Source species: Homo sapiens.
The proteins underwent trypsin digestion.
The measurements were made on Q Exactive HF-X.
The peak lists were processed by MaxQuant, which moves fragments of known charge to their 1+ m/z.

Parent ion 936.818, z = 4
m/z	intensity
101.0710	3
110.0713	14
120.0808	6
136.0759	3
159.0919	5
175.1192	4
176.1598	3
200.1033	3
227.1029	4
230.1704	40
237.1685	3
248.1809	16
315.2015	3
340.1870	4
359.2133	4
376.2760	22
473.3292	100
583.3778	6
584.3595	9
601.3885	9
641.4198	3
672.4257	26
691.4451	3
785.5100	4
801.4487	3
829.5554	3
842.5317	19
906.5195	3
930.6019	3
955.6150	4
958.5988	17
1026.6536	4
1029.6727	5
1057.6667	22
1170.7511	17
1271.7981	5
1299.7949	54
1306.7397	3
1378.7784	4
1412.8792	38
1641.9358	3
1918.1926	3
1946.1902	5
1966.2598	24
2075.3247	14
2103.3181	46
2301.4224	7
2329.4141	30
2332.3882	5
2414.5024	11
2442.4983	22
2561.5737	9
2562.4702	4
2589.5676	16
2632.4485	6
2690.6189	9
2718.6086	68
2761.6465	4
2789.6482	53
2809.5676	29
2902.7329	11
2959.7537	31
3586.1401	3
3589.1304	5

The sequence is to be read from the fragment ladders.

Charge 4+ and m/z 936.818 put the neutral mass of the precursor at 3743.243 Da.

Start at 19.018 (water plus a proton) and follow the y series from the C-terminus:
y1 376.2760: +357.2582 = K(+229.16)
y2 473.3292: +97.0532 = P
y3 601.3885: +128.0593 = Q
y4 672.4257: +71.0372 = A
y5 785.5100: +113.0843 = L/I
y6 842.5317: +57.0217 = G
y7 955.6150: +113.0833 = L/I
y8 1026.6536: +71.0386 = A
y? 1641.9358: +615.2822 = a gap that this step does not resolve
y? 2332.3882: +690.4524 = a gap that this step does not resolve
From the final y ion to the full peptide (MH+): 1411.86 = a gap that this step does not resolve

b series (read from the N-terminus; start 1.007, a proton):
b1 359.2133: +358.2060 = E with the terminal +229.16
b3 829.5554: +470.3421 = maybe K(+229.16) + L/I; order not shown
b4 958.5988: +129.0434 = E
b5 1057.6667: +99.0679 = V
b6 1170.7511: +113.0844 = L/I
b7 1299.7949: +129.0438 = E
b8 1412.8792: +113.0843 = L/I
b? 1966.2598: +553.3806 = a gap that this step does not resolve
b? 2103.3181: +137.0583 = H
b? 2329.4141: +226.0960 = maybe E + P; order not shown
b? 2442.4983: +113.0842 = L/I
b? 2589.5676: +147.0693 = F
b? 2718.6086: +129.0410 = E
b? 2789.6482: +71.0396 = A
b? 2902.7329: +113.0847 = L/I
b? 2959.7537: +57.0208 = G

From these steps alone: [+229.1629]-E{470.3421}EVLEL{553.3806}H{226.0960}LFEALGLAQPK[+229.1629]. Mass does not tell L from I, so L stands for either.

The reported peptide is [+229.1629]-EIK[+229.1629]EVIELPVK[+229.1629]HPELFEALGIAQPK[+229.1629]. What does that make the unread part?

Gap 470.3421 -> IK[+229.1629] (470.342)
Gap 553.3806 -> PVK[+229.1629] (553.379)
Gap 226.0960 -> PE (226.095)
Calculated mass 3743.241 Da; observed 3743.243 Da.

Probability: 99%
Annotated peaks: 101.07 is immonium Q; 110.07 is immonium H; 120.08 is immonium F; 200.10 is int(AQ); 227.10 is int(PE); 230.17 is intact tag; 237.17 is y2^2+; 340.19 is int(ELP); 359.21 is b1; 376.28 is y1; 473.33 is y2; 583.38 is y3-H2O; 584.36 is y3-NH3; 601.39 is y3; 672.43 is y4; 691.45 is int(PVK[+229.1629]H); 785.51 is y5; 829.56 is b3; 842.53 is y6; 930.60 is a4; 955.62 is y7; 958.60 is b4; 1026.65 is y8; 1029.67 is a5; 1057.67 is b5; 1170.75 is b6; 1271.80 is a7; 1299.79 is b7; 1412.88 is b8; 1641.94 is y13; 1966.26 is b11; 2075.32 is a12; 2103.32 is b12; 2301.42 is a14; 2329.41 is b14; 2332.39 is y17; 2414.50 is a15; 2442.50 is b15; 2561.57 is a16; 2589.57 is b16; 2690.62 is a17; 2718.61 is b17; 2761.65 is a18; 2789.65 is b18; 2902.73 is b19; 2959.75 is b20